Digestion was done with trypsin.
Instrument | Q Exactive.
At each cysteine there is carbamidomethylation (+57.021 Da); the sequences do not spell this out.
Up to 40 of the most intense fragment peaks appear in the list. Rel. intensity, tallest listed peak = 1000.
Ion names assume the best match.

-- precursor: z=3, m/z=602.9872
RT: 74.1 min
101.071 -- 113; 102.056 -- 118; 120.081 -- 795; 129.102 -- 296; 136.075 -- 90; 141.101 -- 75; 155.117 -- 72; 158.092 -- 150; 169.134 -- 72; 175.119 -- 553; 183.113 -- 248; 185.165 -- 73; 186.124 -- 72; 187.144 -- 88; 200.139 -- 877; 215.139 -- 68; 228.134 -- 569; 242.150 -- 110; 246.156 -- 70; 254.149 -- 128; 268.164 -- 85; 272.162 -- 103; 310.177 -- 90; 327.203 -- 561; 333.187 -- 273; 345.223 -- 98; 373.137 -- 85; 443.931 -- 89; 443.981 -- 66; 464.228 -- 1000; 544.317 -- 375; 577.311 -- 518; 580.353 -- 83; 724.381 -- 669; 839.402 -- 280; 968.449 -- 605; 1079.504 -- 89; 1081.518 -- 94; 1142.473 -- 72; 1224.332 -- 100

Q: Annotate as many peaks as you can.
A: y1 (175.119), y2 (246.156), y3 (333.187), y4 (464.228), y5 (577.311), y6 (724.381), y7 (839.402), y8 (968.449), b2 (228.134), b3 (327.203), y1-NH3 (158.092), b3-NH3 (310.177), a2 (200.139), internal TL-CO (187.144), internal TL (215.139), internal LQ (242.150), internal LGT-H2O (254.149), internal LGT (272.162), internal QED (373.137), imm(Q) (101.071), imm(E) (102.056), imm(F) (120.081)

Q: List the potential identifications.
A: NLVLGTLQEDFIMSAR (prob. 99%)

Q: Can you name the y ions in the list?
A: y1, y2, y3, y4, y5, y6, y7 and y8.

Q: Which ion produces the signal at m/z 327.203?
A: Peak m/z 327.203 -> b3: the first 3 residues (NLV), charge 1+.